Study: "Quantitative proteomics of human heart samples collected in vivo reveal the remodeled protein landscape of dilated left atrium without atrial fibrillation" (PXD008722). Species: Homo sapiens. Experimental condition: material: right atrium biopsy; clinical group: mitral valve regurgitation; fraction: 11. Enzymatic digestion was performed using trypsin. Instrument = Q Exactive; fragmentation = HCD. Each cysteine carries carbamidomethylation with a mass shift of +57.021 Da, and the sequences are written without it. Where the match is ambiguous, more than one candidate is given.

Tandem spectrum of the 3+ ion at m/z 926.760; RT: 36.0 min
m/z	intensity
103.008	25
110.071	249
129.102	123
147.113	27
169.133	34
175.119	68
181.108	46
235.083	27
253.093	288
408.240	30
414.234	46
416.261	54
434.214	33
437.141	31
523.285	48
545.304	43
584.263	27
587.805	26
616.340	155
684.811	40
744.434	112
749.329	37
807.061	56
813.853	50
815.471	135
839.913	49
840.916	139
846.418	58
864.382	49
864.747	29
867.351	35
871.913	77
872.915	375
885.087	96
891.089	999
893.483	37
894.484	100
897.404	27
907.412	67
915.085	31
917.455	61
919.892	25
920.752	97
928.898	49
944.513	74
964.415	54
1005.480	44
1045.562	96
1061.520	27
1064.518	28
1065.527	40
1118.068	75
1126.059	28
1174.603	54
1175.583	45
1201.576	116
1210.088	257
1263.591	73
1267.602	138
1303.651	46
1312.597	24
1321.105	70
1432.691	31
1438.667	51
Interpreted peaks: none
Top hit: unassigned
Neutral mass: 2777.258 Da